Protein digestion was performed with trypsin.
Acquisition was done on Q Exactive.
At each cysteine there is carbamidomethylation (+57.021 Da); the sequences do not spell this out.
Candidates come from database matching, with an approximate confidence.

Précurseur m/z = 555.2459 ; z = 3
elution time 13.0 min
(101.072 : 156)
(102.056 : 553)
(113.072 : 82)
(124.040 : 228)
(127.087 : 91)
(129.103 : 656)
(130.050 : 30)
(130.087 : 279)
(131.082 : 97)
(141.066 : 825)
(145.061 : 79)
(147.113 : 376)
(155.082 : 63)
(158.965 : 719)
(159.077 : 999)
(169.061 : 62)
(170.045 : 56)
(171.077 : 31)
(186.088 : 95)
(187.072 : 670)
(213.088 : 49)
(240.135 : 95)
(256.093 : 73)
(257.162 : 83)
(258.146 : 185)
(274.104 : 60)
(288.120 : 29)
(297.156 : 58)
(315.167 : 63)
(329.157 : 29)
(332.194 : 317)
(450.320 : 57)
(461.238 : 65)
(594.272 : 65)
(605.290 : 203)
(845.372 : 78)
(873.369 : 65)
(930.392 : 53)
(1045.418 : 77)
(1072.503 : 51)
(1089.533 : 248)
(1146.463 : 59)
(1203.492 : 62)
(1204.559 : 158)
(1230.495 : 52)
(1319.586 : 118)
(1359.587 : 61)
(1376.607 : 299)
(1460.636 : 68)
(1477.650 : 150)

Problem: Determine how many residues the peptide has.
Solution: 17 residues long.

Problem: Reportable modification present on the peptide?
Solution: Negative.

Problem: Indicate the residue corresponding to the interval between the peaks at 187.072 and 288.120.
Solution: The observed gap, 101.048, agrees with the residue mass of threonine (T), 101.048.

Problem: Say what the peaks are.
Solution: {"159.077": "a2+", "187.072": "b2+", "129.103": "y1-H2O+", "102.056": "imm E", "147.113": "y1+", "332.194": "y3+", "1376.607": "y14+", "130.087": "y1-NH3+", "1089.533": "y11+", "605.290": "y6+", "258.146": "y2-NH3+", "1204.559": "y12+", "101.072": "imm Q", "1477.650": "y15+", "1319.586": "y13+", "186.088": "int GQ", "257.162": "y2-H2O+", "145.061": "int GS", "256.093": "int TGD-H2O", "1460.636": "y15-NH3+", "594.272": "y12-NH3++", "461.238": "y4+", "315.167": "y3-NH3+", "169.061": "b2-H2O+", "1203.492": "b13+", "1359.587": "y14-NH3+", "274.104": "int TGD", "1072.503": "y11-NH3+", "329.157": "int DGR", "288.120": "b3+"}

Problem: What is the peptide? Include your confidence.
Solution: GETGDDGRDGVGSEGQK [confident, 99%]

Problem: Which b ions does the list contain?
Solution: b2, b3 and b13.

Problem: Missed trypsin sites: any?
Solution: 1 left uncut: after R8.